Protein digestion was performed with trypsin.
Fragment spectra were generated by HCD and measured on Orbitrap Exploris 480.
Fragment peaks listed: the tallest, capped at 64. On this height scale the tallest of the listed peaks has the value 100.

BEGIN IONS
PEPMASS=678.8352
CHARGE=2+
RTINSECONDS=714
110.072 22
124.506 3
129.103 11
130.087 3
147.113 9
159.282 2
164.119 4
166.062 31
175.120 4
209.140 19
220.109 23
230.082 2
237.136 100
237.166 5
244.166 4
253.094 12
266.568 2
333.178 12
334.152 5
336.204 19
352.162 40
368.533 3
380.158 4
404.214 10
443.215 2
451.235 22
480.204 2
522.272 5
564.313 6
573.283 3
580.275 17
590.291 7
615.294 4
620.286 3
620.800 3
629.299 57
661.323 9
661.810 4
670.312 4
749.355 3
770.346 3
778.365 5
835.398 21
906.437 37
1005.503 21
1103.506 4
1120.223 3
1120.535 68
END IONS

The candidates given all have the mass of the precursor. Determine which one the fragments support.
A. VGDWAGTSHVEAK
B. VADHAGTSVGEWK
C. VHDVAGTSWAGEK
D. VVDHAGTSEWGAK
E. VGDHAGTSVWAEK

Option C. Totals of matched b and y ions: 2 for A, 2 for B, 13 for C, 8 for D and 2 for E.

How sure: 0.99
Explained peaks: 110.072 H immonium | 129.103 y(1)-H2O | 130.087 y(1)-NH3 | 147.113 y(1) | 209.140 a(2) | 237.136 b(2) | 253.094 internal HD | 333.178 y(3) | 334.152 b(3)-H2O | 352.162 b(3) | 404.214 y(4) | 451.235 b(4) | 522.272 b(5) | 590.291 y(5) | 620.286 y(12)-H2O++ | 629.299 y(12)++ | 670.312 prec-NH3++ | 749.355 b(8)-H2O | 835.398 y(8) | 906.437 y(9) | 1005.503 y(10) | 1103.506 y(11)-NH3 | 1120.535 y(11)